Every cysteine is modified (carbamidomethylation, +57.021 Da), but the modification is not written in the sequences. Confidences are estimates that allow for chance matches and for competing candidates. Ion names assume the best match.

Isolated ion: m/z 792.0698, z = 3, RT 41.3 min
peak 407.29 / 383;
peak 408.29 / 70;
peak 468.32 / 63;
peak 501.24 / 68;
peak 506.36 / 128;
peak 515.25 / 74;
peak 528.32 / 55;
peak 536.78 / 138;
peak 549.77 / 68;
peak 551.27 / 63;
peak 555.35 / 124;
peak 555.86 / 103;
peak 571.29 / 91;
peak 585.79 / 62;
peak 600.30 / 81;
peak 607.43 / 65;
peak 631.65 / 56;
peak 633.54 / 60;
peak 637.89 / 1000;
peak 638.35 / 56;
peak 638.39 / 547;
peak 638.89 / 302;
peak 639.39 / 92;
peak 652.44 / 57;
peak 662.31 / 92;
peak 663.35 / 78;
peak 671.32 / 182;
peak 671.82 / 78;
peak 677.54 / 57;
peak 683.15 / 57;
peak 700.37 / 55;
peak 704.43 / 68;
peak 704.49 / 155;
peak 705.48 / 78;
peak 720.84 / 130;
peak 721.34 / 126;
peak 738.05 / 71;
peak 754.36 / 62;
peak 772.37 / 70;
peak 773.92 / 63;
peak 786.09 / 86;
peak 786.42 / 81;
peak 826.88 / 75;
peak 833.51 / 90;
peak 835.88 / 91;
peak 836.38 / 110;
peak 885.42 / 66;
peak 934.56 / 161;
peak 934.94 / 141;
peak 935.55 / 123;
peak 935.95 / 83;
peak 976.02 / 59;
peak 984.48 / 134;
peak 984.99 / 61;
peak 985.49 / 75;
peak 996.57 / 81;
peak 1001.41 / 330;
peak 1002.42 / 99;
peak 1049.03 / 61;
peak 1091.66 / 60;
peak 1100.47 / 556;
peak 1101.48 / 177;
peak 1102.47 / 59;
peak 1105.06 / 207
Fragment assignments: 407.29 y3 +KLF, 506.36 y4 +V, 704.49 y6 +VV, 833.51 y7 +E, 934.56 y8 +T, 637.89 y12(2+), 1001.41 b10, 501.24 b10(2+), 1100.47 b11 +V, 671.32 b14(2+) +PSG, 720.84 b15(2+) +V, 835.88 b17(2+) +TE, 885.42 b18(2+) +V, 934.94 b19(2+) +V, 984.48 b20(2+) +V, 1105.06 b22(2+) +KL, 662.31 b14-H2O(2+), 786.09 precursor-H2O(3+), 408.29 y3 iso1, 705.48 y6 iso1, 1002.42 b10 iso1, 1101.48 b11 iso1
Top candidate: TVASHTSDSDVPSGVTEVVVKLF
Reliability: 90%
Not ruled out: -
Modifications: none; Monoisotopic mass: 2373.2064 Da; Precursor error: -7.9 ppm; Intensity explained: 53%; Cleavages seen: 10 of 22; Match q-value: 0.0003; Observed mass: 2373.188 Da; Residues whose order the peaks leave open: T1-D10, P12-G14, K21-L22

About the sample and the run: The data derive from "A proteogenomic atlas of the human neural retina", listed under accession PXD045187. The material is from Homo sapiens. Sample details: material: neural retina; clinical group: healthy (no visual impairment). Protease: chymotrypsin. Data were collected on timsTOF Pro 2. Expect fragment mass errors of up to 0.5 m/z.